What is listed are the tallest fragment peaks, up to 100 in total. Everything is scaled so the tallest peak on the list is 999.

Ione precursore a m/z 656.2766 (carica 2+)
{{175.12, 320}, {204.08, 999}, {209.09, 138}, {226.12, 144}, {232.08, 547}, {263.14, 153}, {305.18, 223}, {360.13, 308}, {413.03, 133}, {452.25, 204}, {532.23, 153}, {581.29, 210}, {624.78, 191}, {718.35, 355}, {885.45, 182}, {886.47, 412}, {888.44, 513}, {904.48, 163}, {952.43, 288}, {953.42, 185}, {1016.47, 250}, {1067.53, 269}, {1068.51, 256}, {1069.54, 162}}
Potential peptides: {"C[Carbamidomethyl]AQSM[Oxidation]HEFSAK": "99%"}
Modified residues: carbamidomethylation on C1 and oxidation on M5 | Monoisotopic mass: 1310.5384 Da | Mass error: +0.2 ppm | Bond coverage: 6 of 10 | Measured neutral mass: 1310.539 Da
Interpreted peaks:
m/z 204.08: a2
m/z 232.08: b2
m/z 305.18: y3
m/z 360.13: b3
m/z 452.25: y4
m/z 532.23: y9-NH3 2+
m/z 581.29: y5
m/z 718.35: y6
m/z 952.43: y8

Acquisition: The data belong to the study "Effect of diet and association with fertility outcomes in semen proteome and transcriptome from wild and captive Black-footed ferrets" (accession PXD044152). Sample origin: Mustela nigripes. Recorded for this sample: material: semen (pooled by diet group); method: C18 nanoLC 60 min, Orbitrap Exploris 480, data-dependent acquisition. Digest: trypsin.